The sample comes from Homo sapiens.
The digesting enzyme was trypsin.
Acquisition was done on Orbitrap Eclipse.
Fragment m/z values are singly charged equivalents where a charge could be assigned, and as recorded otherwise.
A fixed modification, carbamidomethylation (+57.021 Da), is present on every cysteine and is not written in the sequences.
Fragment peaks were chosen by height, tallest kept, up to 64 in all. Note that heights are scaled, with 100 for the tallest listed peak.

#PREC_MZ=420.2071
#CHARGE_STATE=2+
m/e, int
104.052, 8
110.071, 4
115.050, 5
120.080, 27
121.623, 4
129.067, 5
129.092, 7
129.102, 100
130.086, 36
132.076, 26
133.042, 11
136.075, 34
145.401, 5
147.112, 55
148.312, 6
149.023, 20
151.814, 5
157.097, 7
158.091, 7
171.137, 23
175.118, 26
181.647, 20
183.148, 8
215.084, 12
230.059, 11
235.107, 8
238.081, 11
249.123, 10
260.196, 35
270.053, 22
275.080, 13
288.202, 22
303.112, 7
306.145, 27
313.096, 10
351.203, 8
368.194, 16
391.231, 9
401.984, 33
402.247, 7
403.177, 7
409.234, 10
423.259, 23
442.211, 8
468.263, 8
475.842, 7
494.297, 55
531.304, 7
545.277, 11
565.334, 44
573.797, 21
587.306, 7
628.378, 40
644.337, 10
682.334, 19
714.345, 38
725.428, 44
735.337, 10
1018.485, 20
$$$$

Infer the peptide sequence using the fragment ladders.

Neutral mass 838.400 Da (precursor m/z 420.2071, 2+).

y ions read from the C-terminal end; the starting point is water plus a proton (19.018):
y1 147.112: +128.094 = K
y2 260.196: +113.084 = L/I
y3 423.259: +163.063 = Y
y4 494.297: +71.038 = A
y5 565.334: +71.037 = A
Gap from the last y ion to MH+: 274.07 = a gap that could be C(+57.02) + N

What the steps support is {274.07}AAYLK; they leave the rest open. Any L could be I.

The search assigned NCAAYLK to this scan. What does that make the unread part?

NC[+57.0215] weighs 274.074, for the gap of 274.07.
Its calculated mass is 838.401 Da, and the precursor gives 838.400.

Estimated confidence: 0.99
Peaks accounted for:
* 147.11 = y1
* 260.20 = y2
* 423.26 = y3
* 494.30 = y4
* 565.33 = y5
* 275.08 = b2
* 129.10 = y1-H2O
* 130.09 = y1-NH3
* 303.11 = int. CAA
* 306.15 = int. AAY
* 133.04 = imm C(cam)
* 136.08 = imm Y